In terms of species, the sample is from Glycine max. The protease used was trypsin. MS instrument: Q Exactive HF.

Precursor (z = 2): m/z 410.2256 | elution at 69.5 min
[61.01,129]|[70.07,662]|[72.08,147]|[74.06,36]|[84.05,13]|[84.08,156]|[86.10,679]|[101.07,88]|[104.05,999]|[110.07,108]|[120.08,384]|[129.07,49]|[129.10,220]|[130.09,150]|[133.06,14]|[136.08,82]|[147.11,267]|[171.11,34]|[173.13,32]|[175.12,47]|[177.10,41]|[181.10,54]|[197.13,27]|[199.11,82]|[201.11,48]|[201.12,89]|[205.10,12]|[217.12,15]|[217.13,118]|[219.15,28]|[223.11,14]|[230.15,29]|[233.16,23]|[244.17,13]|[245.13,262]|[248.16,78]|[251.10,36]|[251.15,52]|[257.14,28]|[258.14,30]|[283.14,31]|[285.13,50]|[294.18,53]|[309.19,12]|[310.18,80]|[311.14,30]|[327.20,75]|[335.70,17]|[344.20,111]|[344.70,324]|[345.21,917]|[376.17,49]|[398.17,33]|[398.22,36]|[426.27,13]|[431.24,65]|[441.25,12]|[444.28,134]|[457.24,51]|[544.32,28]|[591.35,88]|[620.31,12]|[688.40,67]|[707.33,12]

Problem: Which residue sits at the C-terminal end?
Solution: Lysine (K).

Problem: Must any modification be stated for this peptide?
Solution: Nope.

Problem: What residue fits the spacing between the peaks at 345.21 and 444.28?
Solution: The separation is 99.07, consistent with valine (V) at residue mass 99.07.

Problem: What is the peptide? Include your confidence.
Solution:
1. MPFVPTK [99%]

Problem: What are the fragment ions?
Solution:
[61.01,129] unknown|[70.07,662] imm(P)|[72.08,147] imm(V)|[74.06,36] imm(T)|[84.05,13] unknown|[84.08,156] imm(K-NH3)|[86.10,679] unknown|[101.07,88] unknown|[104.05,999] imm(M)|[110.07,108] unknown|[120.08,384] imm(F)|[129.07,49] unknown|[129.10,220] y1-H2O|[130.09,150] y1-NH3|[133.06,14] unknown|[136.08,82] unknown|[147.11,267] y1|[171.11,34] int. PT-CO|[173.13,32] unknown|[175.12,47] unknown|[177.10,41] unknown|[181.10,54] int. PT-H2O|[197.13,27] int. VP|[199.11,82] int. PT|[201.11,48] a2|[201.12,89] unknown|[205.10,12] unknown|[217.12,15] unknown|[217.13,118] int. PF-CO|[219.15,28] unknown|[223.11,14] unknown|[230.15,29] y2-H2O|[233.16,23] unknown|[244.17,13] unknown|[245.13,262] int. PF|[248.16,78] y2|[251.10,36] unknown|[251.15,52] unknown|[257.14,28] unknown|[258.14,30] unknown|[283.14,31] unknown|[285.13,50] unknown|[294.18,53] unknown|[309.19,12] unknown|[310.18,80] unknown|[311.14,30] unknown|[327.20,75] y3-H2O|[335.70,17] y6-H2O^2|[344.20,111] int. PFV|[344.70,324] y6^2|[345.21,917] y3|[376.17,49] b3|[398.17,33] unknown|[398.22,36] unknown|[426.27,13] y4-H2O|[431.24,65] unknown|[441.25,12] int. PFVP|[444.28,134] y4|[457.24,51] unknown|[544.32,28] unknown|[591.35,88] y5|[620.31,12] unknown|[688.40,67] y6|[707.33,12] unknown

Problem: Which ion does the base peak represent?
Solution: The ion imm(M) gives the peak at m/z 104.05; it corresponds to the immonium ion of methionine.

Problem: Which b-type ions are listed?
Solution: b3.